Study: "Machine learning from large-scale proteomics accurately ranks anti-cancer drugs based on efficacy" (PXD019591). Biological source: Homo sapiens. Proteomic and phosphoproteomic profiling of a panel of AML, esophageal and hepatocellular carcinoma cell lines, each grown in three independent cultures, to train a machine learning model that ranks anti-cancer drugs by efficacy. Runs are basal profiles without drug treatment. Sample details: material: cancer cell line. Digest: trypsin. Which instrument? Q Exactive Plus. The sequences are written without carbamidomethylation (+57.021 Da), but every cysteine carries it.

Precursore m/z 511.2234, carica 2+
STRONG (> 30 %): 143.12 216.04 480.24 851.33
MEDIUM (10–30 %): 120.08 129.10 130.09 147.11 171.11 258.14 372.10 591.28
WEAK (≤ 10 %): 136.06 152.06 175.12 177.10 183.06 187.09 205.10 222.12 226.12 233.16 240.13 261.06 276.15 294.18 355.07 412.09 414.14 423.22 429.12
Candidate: GIY(ph)QGFEK
Confidence: high, 99%
Alternatives: none found
PTMs: phosphorylation on Y3 | Precursor error: +0.5 ppm | Bond coverage: 6 of 7 | Source protein: Protein kinase C delta type (PRKCD, Q05655) | Taxon: Homo sapiens | Specificity: one end was not made by the enzyme
Labelled peaks:
y1	147.11
y2	276.15
y3	423.22
y4	480.24
y6	851.33
b2	171.11
b3	414.14
y1-H2O	129.10
y1-NH3	130.09
y2-H2O	258.14
y5-NH3	591.28
a2	143.12
int. GF-CO	177.10
int. GF	205.10
int. Y(ph)Q	372.10
int. Y(ph)QG	429.12
immonium F	120.08
immonium Y(ph)	216.04